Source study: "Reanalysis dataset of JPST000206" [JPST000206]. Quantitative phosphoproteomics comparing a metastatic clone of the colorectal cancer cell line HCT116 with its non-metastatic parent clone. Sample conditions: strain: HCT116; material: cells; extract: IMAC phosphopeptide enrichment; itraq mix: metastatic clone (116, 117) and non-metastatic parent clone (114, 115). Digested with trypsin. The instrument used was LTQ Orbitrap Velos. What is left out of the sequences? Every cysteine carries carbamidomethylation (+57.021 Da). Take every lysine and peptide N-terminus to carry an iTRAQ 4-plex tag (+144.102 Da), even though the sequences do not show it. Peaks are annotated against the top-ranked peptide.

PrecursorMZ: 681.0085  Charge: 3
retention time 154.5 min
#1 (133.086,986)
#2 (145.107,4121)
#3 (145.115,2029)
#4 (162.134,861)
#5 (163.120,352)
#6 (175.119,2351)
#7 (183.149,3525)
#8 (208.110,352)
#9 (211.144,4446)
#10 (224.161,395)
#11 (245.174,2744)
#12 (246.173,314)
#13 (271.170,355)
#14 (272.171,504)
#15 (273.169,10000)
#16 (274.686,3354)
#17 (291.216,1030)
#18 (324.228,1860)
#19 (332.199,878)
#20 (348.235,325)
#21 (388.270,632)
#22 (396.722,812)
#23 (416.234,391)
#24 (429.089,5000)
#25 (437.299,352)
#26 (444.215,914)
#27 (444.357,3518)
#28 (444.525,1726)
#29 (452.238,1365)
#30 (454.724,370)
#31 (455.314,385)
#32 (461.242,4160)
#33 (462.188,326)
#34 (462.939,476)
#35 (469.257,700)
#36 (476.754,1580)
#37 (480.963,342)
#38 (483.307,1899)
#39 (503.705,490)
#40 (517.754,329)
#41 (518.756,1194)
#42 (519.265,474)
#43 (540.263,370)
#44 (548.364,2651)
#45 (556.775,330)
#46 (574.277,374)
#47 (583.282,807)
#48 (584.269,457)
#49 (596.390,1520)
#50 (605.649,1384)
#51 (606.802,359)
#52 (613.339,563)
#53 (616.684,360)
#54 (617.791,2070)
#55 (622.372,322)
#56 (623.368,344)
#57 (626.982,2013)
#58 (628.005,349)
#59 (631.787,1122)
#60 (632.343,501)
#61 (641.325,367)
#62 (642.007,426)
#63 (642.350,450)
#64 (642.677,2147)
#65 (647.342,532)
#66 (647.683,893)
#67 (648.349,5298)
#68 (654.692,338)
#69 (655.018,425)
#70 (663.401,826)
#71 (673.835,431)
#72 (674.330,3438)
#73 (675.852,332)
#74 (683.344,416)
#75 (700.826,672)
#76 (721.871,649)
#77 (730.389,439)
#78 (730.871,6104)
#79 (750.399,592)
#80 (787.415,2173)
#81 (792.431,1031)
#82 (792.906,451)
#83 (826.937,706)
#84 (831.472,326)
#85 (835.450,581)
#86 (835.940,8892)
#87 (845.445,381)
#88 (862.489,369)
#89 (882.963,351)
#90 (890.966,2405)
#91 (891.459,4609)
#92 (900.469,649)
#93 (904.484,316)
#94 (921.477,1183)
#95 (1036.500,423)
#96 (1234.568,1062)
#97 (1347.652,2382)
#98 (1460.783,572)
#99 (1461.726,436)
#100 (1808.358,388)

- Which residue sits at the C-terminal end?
  Arginine, i.e. R.

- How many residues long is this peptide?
  Residue count: 14.

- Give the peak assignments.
  175.119 = y1+, 224.161 = y2++, 548.364 = y3+, 274.686 = y3++, 663.401 = y4+, 332.199 = y4++, 792.431 = y5+, 396.722 = y5++, 921.477 = y6+, 461.242 = y6++, 1036.500 = y7+, 518.756 = y7++, 583.282 = y8++, 273.169 = b1+, 483.307 = b3+, 596.390 = b4+, 452.238 = y6-H2O++, 574.277 = y8-H2O++, 1234.568 = y9-H3PO4+, 617.791 = y9-H3PO4++, 1347.652 = y10-H3PO4+, 674.330 = y10-H3PO4++, 730.871 = y11-H3PO4++, 787.415 = y12-H3PO4++, 835.940 = y13-H3PO4++, 245.174 = a1+, 455.314 = a3+, 648.349 = precursor-H3PO4+++, 183.149 = internal PL-CO, 211.144 = internal PL, 324.228 = internal PLL, 145.107 = cleaved tag, 246.173 = a1+ isotope, 519.265 = y7++ isotope

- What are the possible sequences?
  QPLLLS[Phospho]EDEEDTKR [99%]

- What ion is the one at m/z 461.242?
  mz=461.242; ion=y6++; description=the last 6 residues (EEDTKR), charge 2+

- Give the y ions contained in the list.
  y1, y2, y3, y4, y5, y6, y7 and y8.

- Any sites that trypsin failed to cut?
  Missed sites: 1, after K13.